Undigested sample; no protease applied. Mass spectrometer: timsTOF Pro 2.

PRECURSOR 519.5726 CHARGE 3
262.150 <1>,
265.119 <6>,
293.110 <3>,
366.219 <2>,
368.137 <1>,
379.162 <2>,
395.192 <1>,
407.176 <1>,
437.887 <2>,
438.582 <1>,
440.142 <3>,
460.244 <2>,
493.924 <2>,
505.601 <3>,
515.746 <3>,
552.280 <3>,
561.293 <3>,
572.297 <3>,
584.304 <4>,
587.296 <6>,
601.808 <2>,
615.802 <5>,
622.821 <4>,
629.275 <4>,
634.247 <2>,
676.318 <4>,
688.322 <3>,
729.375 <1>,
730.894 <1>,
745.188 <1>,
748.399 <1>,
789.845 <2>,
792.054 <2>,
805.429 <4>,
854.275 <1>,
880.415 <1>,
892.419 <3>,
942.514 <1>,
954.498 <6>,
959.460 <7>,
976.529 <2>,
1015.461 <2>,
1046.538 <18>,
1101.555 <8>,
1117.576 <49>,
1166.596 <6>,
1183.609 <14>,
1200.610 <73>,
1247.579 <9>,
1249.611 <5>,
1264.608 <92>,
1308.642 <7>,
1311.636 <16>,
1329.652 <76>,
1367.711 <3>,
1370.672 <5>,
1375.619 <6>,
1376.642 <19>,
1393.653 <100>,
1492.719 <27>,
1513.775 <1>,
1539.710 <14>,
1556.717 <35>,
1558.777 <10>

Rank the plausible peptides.
YEM(ox)ASHLRRSQY 0.99

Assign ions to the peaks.
265.119 (a2); 293.110 (b2); 368.137 (b6++); 379.162 (y3-H2O); 440.142 (b3); 688.322 (b11++); 805.429 (y6-NH3); 1046.538 (y8); 1117.576 (y9); 1200.610 (y10-CH4SO); 1247.579 (b10); 1264.608 (y10); 1311.636 (b11-CH4SO); 1329.652 (y11-CH4SO); 1393.653 (y11); 1556.717 (parent)

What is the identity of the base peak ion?
m/z 1393.653 is y11: the last 11 residues (EMASHLRRSQY), charge 1+.

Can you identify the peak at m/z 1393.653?
It is y11 at m/z 1393.653: the last 11 residues (EMASHLRRSQY), charge 1+.

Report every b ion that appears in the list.
b2, b3, b6, b10 and b11.

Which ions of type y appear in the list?
y8, y9, y10 and y11.